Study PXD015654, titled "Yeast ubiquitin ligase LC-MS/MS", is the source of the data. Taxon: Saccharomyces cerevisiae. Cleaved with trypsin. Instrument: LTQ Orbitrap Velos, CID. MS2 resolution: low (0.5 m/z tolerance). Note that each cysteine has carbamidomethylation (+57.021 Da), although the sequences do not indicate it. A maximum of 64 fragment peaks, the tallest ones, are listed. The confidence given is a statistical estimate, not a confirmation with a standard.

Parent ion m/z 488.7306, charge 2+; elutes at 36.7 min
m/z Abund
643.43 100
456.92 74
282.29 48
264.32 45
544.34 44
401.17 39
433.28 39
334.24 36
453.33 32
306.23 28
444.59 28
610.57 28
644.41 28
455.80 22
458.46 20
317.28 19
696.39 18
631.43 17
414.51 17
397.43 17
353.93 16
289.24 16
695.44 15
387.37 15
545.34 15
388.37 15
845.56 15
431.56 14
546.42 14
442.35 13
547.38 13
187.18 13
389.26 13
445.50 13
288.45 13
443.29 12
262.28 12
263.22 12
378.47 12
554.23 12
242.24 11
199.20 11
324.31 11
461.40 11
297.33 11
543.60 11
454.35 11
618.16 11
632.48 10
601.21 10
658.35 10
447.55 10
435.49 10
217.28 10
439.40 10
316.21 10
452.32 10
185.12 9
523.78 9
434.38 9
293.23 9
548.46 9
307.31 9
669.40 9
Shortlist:
#1 M[Oxidation]WVFDEK[Label:13C(6)] (probable, 85%)
#2 MW[Oxidation]VFDEK[Label:13C(6)] (unlikely, 10%)
The site of the modification is ambiguous.
Modifications: oxidation on M1 and a heavy SILAC label on K7; Chemical formula: C39[13C]6H63N9O13S; Precursor mass error: -0.1 ppm; Backbone bonds with an ion: 4 of 6; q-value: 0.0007; Protein: Glycerol-3-phosphate dehydrogenase [NAD(+)] 2, mitochondrial (GPD2, P41911); Location: 119-125; Protein's organism: Saccharomyces cerevisiae; Order not fixed by the main ion series: M1-W2, E6-K7
Identified fragments for the first candidate:
ion	m/z
y(2)	282.29
y(3)	397.43
y(4)	544.34
y(5)	643.43
b(2)	334.24
b(3)	433.28
b(5)	695.44
b(2)-H2O	316.21
a(2)	306.23
b(3) isotope	434.38
y(4) isotope	545.34
y(5) isotope	644.41